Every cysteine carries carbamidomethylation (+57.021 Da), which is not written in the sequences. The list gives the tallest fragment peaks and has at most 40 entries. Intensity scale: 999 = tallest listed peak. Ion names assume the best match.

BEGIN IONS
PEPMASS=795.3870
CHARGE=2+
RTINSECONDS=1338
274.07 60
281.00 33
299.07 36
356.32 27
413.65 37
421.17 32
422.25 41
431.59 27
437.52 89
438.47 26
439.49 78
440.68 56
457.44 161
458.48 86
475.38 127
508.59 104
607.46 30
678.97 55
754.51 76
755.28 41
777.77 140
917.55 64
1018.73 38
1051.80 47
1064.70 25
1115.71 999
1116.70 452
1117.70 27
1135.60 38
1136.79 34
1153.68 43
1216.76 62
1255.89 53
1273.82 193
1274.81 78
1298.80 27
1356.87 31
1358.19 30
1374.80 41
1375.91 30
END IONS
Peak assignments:
- 437.52: y3
- 508.59: y4
- 607.46: y5
- 754.51: y6
- 917.55: y7
- 1018.73: y8
- 1115.71: y9
- 1216.76: y10
- 1273.82: y11
- 1374.80: y12
- 475.38: b5
- 1153.68: b11
- 1255.89: y11-H2O
- 1356.87: y12-H2O
- 678.97: y12-H2O²⁺
- 356.32: b4-H2O
- 457.44: b5-H2O
- 1064.70: b10-H2O
- 1135.60: b11-H2O
- 1298.80: b12-H2O
- 438.47: y3 13C
- 1116.70: y9 13C
- 1274.81: y11 13C
- 1375.91: y12 13C
Suggested sequence: NTTGTPTYM[Oxidation]VAYVR, very strong
Chemical formula: C69H108N18O23S
Calculated mass: 1588.7555 Da
Precursor mass error: +2.5 ppm
Bonds covered: 10 of 13
Protein match: Spore-associated protein A (sapA, A0ABN4EFK4)
Protein's organism: Streptomyces lividans
Observed mass: 1588.759 Da
Order not shown by the fragments: N1-T2, Y12-R14

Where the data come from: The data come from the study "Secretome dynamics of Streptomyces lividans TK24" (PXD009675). The origin of the sample is Streptomyces lividans TK24. Sample conditions: strain: TK24; material: culture supernatant (secretome); medium: minimal medium; time: late-log exponential phase; method: in-solution digestion. The proteins underwent trypsin digestion. The technique used to fragment the peptides was CID. Fragment masses are of low resolution, good to about 0.5 m/z.